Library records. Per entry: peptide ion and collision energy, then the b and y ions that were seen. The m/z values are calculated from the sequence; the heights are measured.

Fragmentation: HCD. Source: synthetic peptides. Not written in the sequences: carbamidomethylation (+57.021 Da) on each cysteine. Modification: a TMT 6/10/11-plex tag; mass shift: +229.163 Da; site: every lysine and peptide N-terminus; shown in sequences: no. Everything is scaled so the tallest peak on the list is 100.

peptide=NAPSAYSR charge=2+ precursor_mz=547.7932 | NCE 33
175.119 89 [y1+];
262.151 18 [y2+];
344.213 70 [b1+];
415.250 73 [b2+];
599.335 20 [b4+];
670.372 90 [b5+];
680.336 100 [y6+];
751.373 50 [y7+];
833.435 64 [b6+];
920.468 44 [b7+]

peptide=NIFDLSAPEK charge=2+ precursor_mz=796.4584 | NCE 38
344.213 81 [b1+];
376.276 47 [y1+];
457.297 41 [b2+];
505.318 4 [y2+];
602.371 100 [y3+];
604.366 16 [b3+];
673.408 26 [y4+];
719.393 79 [b4+];
760.440 25 [y5+];
832.477 19 [b5+];
873.524 26 [y6+];
919.509 24 [b6+];
988.551 10 [y7+];
990.546 15 [b7+];
1135.620 12 [y8+];
1216.641 3 [b9+];
1248.704 4 [y9+]

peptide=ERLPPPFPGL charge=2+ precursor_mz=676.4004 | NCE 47
132.102 2 [y1+];
189.123 7 [y2+];
286.176 40 [y3+];
359.213 11 [b1+];
411.755 100 [b5++];
433.245 2 [y4+];
460.282 36 [b6++];
497.298 3 [y9++];
515.314 39 [b2+];
533.816 2 [b7++];
627.350 9 [y6+];
628.398 8 [b3+];
724.403 3 [y7+];
822.503 1 [b5+];
919.556 2 [b6+];
1066.625 3 [b7+]

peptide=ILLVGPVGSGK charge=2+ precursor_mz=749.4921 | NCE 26
343.254 34 [b1+];
415.750 2 [y7++];
433.297 7 [y2+];
456.338 29 [b2+];
465.285 3 [y8++];
520.329 3 [y3+];
569.422 54 [b3+];
577.351 15 [y4+];
578.369 5 [y10++];
668.491 89 [b4+];
725.512 38 [b5+];
773.472 46 [y6+];
830.493 100 [y7+];
921.633 9 [b7+];
929.562 46 [y8+];
978.655 3 [b8+];
1042.646 25 [y9+];
1065.687 4 [b9+];
1155.730 30 [y10+]